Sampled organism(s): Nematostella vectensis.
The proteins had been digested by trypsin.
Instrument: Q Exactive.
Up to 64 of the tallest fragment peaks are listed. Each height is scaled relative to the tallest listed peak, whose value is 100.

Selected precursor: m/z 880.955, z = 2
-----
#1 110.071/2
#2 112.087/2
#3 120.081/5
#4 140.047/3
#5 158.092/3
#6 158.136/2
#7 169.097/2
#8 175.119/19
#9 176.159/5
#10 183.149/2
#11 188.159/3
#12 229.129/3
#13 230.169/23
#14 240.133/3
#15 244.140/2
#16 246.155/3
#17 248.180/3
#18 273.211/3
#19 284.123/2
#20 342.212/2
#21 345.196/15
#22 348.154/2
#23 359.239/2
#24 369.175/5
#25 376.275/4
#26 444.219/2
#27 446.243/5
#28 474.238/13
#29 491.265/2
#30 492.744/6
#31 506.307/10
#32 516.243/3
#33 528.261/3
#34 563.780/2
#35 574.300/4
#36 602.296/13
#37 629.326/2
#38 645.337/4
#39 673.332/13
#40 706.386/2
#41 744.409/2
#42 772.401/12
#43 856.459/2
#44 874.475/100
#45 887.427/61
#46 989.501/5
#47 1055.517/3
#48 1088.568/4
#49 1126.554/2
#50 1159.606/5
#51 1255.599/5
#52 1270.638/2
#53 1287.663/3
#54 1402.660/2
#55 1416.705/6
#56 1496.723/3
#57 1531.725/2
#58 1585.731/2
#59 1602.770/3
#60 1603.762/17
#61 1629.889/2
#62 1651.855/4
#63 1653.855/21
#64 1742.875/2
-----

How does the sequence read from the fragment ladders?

Given a precursor m/z of 880.955 and a charge of 2+, the neutral mass equals 1759.895 Da.

y series read C-terminus first; origin at water plus a proton (19.018):
y1 175.119: +156.101 = R
y2 246.155: +71.036 = A
y3 359.239: +113.084 = L/I
y4 506.307: +147.068 = F
y6 706.386: +200.079 = a gap (could be A + E, in either order)
y8 874.475: +168.089 = a gap (could be A + P, in either order)
y9 989.501: +115.026 = D
y10 1088.568: +99.067 = V
y11 1159.606: +71.038 = A
y12 1287.663: +128.057 = Q
y13 1416.705: +129.042 = E
From the last y ion to the intact peptide (MH+): 344.20 = D with the terminal +229.16

The b series goes from the N-terminus, and its starting value is a proton (1.007):
b1 345.196: +344.189 = D with the terminal +229.16
b2 474.238: +129.042 = E
b3 602.296: +128.058 = Q
b4 673.332: +71.036 = A
b5 772.401: +99.069 = V
b6 887.427: +115.026 = D
b8 1055.517: +168.090 = a gap (could be A + P, in either order)
b9 1126.554: +71.037 = A
b10 1255.599: +129.045 = E
b11 1402.660: +147.061 = F
End of the b ladder to MH+ - H2O: 340.23 = a gap, left open

What the steps support is [TMT6plex]-DEQAVD[168.090 Da]AEFLAR; they leave the rest open. I and L are not distinguished.

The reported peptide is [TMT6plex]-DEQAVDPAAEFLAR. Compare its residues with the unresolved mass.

- PA: calculated 168.090, observed 168.090
Calculated mass 1759.894 Da; observed 1759.895 Da.

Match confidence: almost certain
Identified fragments: 175.119 y1, 246.155 y2, 359.239 y3, 506.307 y4, 706.386 y6, 874.475 y8, 989.501 y9, 1088.568 y10, 1159.606 y11, 1287.663 y12, 1416.705 y13, 345.196 b1, 474.238 b2, 602.296 b3, 673.332 b4, 772.401 b5, 887.427 b6, 1055.517 b8, 1126.554 b9, 1255.599 b10, 1402.660 b11, 158.092 y1-NH3, 229.129 y2-NH3, 342.212 y3-NH3, 856.459 y8-H2O, 1270.638 y12-NH3, 446.243 a2, 574.300 a3, 645.337 a4, 744.409 a5, 169.097 PA internal, 240.133 PAA internal, 284.123 DPA internal, 348.154 AEF internal, 369.175 PAAE internal, 516.243 PAAEF internal, 629.326 PAAEFL internal, 112.087 immonium R-NH3, 120.081 immonium F, 230.169 intact tag